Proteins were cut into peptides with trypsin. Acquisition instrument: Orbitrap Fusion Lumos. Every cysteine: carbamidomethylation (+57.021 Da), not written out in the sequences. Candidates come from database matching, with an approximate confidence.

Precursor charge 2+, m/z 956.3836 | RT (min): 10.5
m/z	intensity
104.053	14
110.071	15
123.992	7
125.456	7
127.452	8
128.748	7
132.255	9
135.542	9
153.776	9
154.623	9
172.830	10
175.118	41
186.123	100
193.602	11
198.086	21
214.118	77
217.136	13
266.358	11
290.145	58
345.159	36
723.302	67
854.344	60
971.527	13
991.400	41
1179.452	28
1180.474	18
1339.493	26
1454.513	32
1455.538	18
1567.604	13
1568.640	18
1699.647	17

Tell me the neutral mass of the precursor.
1910.753 Da, which is the difference m/z − 1.00728 multiplied by 2.

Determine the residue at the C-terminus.
R, that is, arginine.

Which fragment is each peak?
m/z 175.118: y1 +R
m/z 290.145: y2 +D
m/z 723.302: y6
m/z 854.344: y7 +M
m/z 991.400: y8 +H
m/z 1179.452: y10 +GM
m/z 1339.493: y11 +C
m/z 1454.513: y12 +D
m/z 1567.604: y13 +L
m/z 214.118: b2 +NV
m/z 345.159: b3 +M
m/z 186.123: a2
m/z 104.053: imm. M
m/z 110.071: imm. H

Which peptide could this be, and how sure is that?
NVMLDCGMHMGFNDDR 99%